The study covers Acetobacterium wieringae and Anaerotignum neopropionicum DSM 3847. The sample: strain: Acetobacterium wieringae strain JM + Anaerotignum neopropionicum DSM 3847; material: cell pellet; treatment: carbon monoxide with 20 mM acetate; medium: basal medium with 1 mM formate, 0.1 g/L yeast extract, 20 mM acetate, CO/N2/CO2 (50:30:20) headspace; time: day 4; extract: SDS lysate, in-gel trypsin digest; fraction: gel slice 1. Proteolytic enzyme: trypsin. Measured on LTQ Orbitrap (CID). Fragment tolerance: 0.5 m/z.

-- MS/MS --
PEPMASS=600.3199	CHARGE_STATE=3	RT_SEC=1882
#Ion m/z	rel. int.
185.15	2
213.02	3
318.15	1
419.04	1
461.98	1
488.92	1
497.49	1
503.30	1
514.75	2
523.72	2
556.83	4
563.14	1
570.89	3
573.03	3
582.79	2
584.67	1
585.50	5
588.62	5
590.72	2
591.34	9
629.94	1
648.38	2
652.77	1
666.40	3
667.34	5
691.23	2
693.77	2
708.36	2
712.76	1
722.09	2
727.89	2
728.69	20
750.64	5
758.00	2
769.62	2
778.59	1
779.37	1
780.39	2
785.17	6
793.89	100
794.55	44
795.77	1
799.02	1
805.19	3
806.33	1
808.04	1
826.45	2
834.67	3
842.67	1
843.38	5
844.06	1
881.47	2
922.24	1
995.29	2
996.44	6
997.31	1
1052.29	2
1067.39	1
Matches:
* IVSGGTDNHLMLLDVSK: near certain
PTMs: none; Chemical formula: C77H131N21O26S; Matched intensity: 42%; Bonds covered: 4 of 16; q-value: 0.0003; Source protein: Serine hydroxymethyltransferase (glyA, A0A5D0WWH9); Protein positions: 305-321; Observed mass: 1797.938 Da
Peaks accounted for:
213.02 b(2)
585.50 y(10)++
667.34 b(13)-H2O++
750.64 y(14)++
793.89 y(15)++
843.38 y(16)++